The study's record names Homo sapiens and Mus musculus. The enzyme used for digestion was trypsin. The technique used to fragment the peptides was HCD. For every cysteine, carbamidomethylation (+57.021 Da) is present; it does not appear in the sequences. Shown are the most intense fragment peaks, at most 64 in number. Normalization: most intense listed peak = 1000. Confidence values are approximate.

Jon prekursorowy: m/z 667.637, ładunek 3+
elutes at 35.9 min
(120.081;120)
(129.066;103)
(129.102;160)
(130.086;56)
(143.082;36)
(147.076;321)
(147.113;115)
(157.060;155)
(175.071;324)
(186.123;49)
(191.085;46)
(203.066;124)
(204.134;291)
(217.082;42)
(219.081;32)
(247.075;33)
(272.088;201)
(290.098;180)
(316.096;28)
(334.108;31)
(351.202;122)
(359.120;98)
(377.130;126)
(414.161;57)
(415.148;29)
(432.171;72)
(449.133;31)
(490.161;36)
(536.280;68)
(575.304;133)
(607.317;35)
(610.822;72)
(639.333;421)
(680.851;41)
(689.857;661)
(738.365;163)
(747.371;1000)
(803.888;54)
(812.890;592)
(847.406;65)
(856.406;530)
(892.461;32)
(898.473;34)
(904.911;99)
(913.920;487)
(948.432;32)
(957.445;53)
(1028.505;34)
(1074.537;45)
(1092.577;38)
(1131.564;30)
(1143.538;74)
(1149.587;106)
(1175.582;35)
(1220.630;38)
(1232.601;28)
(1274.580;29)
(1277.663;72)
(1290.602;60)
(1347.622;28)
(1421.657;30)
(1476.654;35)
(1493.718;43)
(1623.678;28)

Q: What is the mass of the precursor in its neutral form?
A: Take the m/z, subtract 1.00728, multiply what remains by 3, and you get 1999.889 Da.

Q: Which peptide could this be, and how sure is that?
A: SSDSMDTGAGSIREAGGAFGK (prob. 0.99)

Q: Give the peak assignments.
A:
747.37 → y16²⁺
689.86 → y15²⁺
812.89 → y17²⁺
856.41 → y18²⁺
913.92 → y19²⁺
639.33 → y14²⁺
175.07 → b2
147.08 → a2
204.13 → y2
272.09 → b3-H2O
290.10 → b3
738.37 → y16-H2O²⁺
129.10 → y1-H2O
157.06 → b2-H2O
575.30 → y12²⁺
377.13 → b4
203.07 → int. SD
351.20 → y3
120.08 → imm(F)
147.11 → y1
129.07 → int. GA
904.91 → y19-H2O²⁺
359.12 → b4-H2O
610.82 → y13²⁺
1277.66 → y14
536.28 → y6
847.41 → y18-H2O²⁺
130.09 → y1-NH3
803.89 → y17-H2O²⁺
186.12 → y2-H2O
191.09 → int. SM-CO
217.08 → int. DT
680.85 → y15-H2O²⁺
1092.58 → y11
1220.63 → y13
490.16 → b5-H2O
607.32 → y7
247.08 → int. MD
219.08 → int. SM
948.43 → y20-H2O²⁺
892.46 → y9
449.13 → int. DSMD
334.11 → int. DSM
316.10 → int. DSM-H2O

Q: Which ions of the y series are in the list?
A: y1, y2, y3, y6, y7, y9, y11, y12, y13, y14, y15, y16, y17, y18 and y19.